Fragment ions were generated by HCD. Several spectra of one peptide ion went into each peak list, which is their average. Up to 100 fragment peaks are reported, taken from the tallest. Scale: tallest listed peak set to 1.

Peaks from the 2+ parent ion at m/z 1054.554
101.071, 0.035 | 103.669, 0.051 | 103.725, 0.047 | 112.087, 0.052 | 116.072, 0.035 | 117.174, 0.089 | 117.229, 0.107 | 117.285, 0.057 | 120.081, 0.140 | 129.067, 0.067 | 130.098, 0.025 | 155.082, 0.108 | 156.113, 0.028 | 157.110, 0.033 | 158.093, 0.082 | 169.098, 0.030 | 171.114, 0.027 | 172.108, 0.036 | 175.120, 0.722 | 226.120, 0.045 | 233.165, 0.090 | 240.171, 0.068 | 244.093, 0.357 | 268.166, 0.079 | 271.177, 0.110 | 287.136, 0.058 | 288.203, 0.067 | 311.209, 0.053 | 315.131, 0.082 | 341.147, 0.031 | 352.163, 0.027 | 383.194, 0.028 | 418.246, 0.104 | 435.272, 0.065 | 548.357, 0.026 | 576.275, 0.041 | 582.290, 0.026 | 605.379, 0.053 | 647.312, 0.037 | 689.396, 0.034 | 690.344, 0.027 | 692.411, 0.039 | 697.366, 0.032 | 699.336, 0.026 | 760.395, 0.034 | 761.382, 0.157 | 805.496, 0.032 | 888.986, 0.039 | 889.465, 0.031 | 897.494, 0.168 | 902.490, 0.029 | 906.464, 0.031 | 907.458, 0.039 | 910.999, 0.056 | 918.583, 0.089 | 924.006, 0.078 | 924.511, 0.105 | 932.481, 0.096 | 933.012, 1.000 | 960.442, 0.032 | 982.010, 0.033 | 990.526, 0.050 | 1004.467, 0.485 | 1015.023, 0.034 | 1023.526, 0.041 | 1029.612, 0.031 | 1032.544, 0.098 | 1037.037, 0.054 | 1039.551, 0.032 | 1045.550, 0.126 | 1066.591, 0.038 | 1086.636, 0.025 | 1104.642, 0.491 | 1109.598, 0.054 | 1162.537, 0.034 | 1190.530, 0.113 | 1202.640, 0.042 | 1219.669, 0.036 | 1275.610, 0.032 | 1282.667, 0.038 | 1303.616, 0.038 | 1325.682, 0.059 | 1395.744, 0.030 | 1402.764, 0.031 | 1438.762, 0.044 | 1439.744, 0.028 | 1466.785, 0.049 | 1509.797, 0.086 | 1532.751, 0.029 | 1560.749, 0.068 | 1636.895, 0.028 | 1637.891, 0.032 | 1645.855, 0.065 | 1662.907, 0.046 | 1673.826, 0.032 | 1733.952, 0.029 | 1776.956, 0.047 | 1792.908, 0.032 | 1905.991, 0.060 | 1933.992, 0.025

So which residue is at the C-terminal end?
R (arginine).

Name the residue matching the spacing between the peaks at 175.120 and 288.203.
A residue mass of 113.084, that of leucine or isoleucine (L/I), matches the observed gap of 113.083.

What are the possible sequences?
1. GADAPGIALTDGEILSGIFLR plus a sodium ion in place of a proton (+21.982 Da), site not determined (99%)

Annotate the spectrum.
a2 = 101.071 | R-NH3 immonium = 112.087 | F immonium = 120.081 | b2 = 129.067 | internal-PG = 155.082 | y1-H2O = 157.110 | y1-NH3 = 158.093 | internal-AP = 169.098 | internal-GI = 171.114 | y1 = 175.120 | internal-APG = 226.120 | b3 = 244.093 | internal-PGI = 268.166 | y2-NH3 = 271.177 | a4 = 287.136 | y2 = 288.203 | b4 = 315.131 | internal-DAPG = 341.147 | y3-NH3 = 418.246 | y3 = 435.272 | y4 = 548.357 | b7 = 582.290 | y5 = 605.379 | y6 = 692.411 | y7 = 805.496 | y17-NH3++ = 888.986 | y17++ = 897.494 | y8 = 918.583 | y18-H2O++ = 924.006 | y18-H2O++ isotope = 924.511 | y18++ = 933.012 | y19-NH3++ = 982.010 | y19++ = 990.526 | b11 = 1004.467 | y9-H2O = 1029.612 | precursor-H2O++ = 1045.550 | y10-H2O = 1086.636 | y10 = 1104.642 | a13 = 1162.537 | b13 = 1190.530 | a14 = 1275.610 | b14 = 1303.616 | y12-NH3 = 1325.682 | y13-NH3 = 1438.762 | y13-NH3 isotope = 1439.744 | y14-NH3 = 1509.797 | a17 = 1532.751 | b17 = 1560.749 | a18 = 1645.855 | b18 = 1673.826 | y17-NH3 = 1776.956 | a20 = 1905.991 | b20 = 1933.992

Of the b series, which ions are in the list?
b2, b3, b4, b7, b11, b13, b14, b17, b18 and b20.

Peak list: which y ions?
y1, y2, y3, y4, y5, y6, y7, y8, y10, y17, y18 and y19.

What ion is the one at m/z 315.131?
The signal at m/z 315.131 is annotated b4: the first 4 residues (GADA), charge 1+.

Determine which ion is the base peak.
m/z 933.012 is assigned as y18++, that is, the last 18 residues (APGIALTDGEILSGIFLR), charge 2+.